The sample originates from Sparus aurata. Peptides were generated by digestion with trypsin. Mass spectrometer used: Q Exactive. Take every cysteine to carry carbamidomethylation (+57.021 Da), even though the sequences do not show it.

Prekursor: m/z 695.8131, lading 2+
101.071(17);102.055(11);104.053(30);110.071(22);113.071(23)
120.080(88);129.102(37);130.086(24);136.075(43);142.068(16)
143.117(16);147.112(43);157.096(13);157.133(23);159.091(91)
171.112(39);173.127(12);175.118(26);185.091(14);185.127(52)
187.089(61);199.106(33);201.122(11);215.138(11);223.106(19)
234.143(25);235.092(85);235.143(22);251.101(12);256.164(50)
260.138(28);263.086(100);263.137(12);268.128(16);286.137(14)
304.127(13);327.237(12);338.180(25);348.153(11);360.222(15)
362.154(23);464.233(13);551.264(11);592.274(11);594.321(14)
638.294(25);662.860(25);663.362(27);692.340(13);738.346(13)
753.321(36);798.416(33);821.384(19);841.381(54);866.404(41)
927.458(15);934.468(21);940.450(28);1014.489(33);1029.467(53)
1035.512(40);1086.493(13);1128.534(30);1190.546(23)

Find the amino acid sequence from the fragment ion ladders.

Given a precursor m/z of 695.8131 and a charge of 2+, the neutral mass equals 1389.612 Da.

y ladder as read from the C-terminus, with water plus a proton (19.018) as the base:
y1 147.112: +128.094 = K
y2 234.143: +87.031 = S
y4 464.233: +230.090 = a gap consistent with E + T, or M + V
y5 551.264: +87.031 = S
y? 866.404: +315.140 = a gap consistent with E + W
y? 1029.467: +163.063 = Y
y? 1128.534: +99.067 = V
Last y -> MH+ (whole peptide): 262.08 = a gap consistent with D + F, or M + M

b-ion series, N-terminus onward, starting at 1.007 (a proton):
b2 263.086: +262.079 = a gap consistent with D + F, or D + M(+15.99), or M + M
b3 362.154: +99.068 = V
b5 638.294: +276.140 = a gap consistent with L/I + Y
b6 753.321: +115.027 = D

b 638.294 plus y 866.404 differs from the neutral mass plus two protons by 113.07 = L/I
b 753.321 plus y 551.264 differs from the neutral mass plus two protons by 87.04 = S

Together the steps give [gap 262.079]VYLDSS[gap 230.090]SK, with each open stretch written as its mass. Any L could be I.

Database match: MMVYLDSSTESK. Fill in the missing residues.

Gap 262.079 -> MM (262.081)
Gap 230.090 -> TE (230.090)
Calculated mass 1389.616 Da; observed 1389.612 Da.

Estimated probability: 0.99
Peak annotations: y_1 at 147.112; y_2 at 234.143; y_4 at 464.233; y_5 at 551.264; y_8 at 866.404; y_9 at 1029.467; y_10 at 1128.534; b_2 at 263.086; b_3 at 362.154; b_5 at 638.294; b_6 at 753.321; y_1-H2O at 129.102; y_1-NH3 at 130.086; a_2 at 235.092; imm E at 102.055; imm M at 104.053; imm Y at 136.075
Probable second peptide in the scan: TPSYVSCSFGGVK (2+), giving b_2 at 199.106; b_3 at 286.137; y_4 at 360.222; y_6 at 594.321; y_8 at 841.381; y_9 at 940.450; y_11 at 1190.546